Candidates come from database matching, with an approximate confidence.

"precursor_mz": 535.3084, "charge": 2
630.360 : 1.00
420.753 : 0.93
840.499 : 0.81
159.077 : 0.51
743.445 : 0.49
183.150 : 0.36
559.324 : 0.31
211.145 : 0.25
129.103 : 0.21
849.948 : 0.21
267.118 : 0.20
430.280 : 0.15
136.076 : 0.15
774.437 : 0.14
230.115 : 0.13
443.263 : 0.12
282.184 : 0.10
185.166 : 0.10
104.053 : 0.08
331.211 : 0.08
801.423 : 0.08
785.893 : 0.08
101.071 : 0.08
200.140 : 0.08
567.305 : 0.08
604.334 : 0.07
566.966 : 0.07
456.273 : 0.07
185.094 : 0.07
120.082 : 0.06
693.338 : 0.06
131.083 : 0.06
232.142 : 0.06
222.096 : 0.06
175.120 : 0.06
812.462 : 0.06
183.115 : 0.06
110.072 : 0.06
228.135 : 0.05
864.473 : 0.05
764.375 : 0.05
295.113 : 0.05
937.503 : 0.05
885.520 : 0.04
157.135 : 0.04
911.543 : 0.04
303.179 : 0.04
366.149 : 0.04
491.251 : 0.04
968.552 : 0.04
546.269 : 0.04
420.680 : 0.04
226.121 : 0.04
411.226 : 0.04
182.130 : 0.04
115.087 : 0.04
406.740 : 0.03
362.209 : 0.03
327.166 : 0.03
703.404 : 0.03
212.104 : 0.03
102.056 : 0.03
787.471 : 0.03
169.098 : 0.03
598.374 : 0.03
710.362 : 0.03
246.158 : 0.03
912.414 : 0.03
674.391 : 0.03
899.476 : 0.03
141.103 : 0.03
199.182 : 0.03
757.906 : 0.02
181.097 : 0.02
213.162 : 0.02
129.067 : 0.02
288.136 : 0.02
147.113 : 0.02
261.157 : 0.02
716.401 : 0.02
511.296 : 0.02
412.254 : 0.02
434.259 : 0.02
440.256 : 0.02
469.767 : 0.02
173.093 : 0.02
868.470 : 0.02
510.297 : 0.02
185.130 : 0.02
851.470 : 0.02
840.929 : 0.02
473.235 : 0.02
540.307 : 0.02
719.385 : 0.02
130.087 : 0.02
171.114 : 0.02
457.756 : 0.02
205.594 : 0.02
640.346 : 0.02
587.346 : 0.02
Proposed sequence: TGAPLAEVVGR
How sure: high
Modified residues: none
Calculated monoisotopic mass: 1068.5928 Da
Error: +8.9 ppm
Share of listed intensity explained: 63%
Backbone bonds with an ion: 10 of 10
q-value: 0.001
Protein: Nicotinate-nucleotide--dimethylbenzimidazole phosphoribosyltransferase (cobT, A0A8S0XBY8)
Protein positions: 202-212
Precursor neutral mass: 1068.602 Da
Annotated peaks:
m/z 175.120: y(1) +R
m/z 232.142: y(2) +G
m/z 331.211: y(3) +V
m/z 430.280: y(4) +V
m/z 559.324: y(5) +E
m/z 630.360: y(6) +A
m/z 743.445: y(7) +L
m/z 840.499: y(8) +P
m/z 420.753: y(8)++
m/z 911.543: y(9) +A
m/z 456.273: y(9)++
m/z 968.552: y(10) +G
m/z 159.077: b(2) +TG
m/z 230.115: b(3) +A
m/z 327.166: b(4) +P
m/z 440.256: b(5) +L
m/z 511.296: b(6) +A
m/z 212.104: b(3)-H2O
m/z 131.083: a(2)
m/z 101.071: internal GA-CO
m/z 129.067: internal GA
m/z 141.103: internal AP-CO
m/z 157.135: internal LA-CO
m/z 169.098: internal AP
m/z 183.150: internal PL-CO
m/z 185.130: internal LA
m/z 211.145: internal PL
m/z 226.121: internal GAP
m/z 282.184: internal APL
m/z 411.226: internal PLAE
m/z 510.297: internal PLAEV
m/z 102.056: imm(E)

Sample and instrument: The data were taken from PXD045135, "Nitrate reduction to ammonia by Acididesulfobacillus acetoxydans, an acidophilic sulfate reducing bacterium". The sample was sourced from Acididesulfobacillus acetoxydans. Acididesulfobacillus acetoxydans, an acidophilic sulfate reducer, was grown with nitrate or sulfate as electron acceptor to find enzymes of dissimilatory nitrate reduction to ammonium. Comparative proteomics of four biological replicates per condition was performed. Cells sonicated, proteins reduced, alkylated, captured by protein aggregation capture, trypsin digested, C8 cleanup; nanoLC EASY-nLC1000 C18 50 min gradient, Orbitrap Exploris 480 DDA, MaxQuant LFQ. Sample details: strain: DSM 29876; material: cells; medium: anoxic basal medium with glycerol and yeast extract; time: mid-exponential phase; treatment: nitrate as electron acceptor (20 mM nitrate). Digestion of the proteins employed trypsin. Acquired on Orbitrap Exploris 480 with HCD.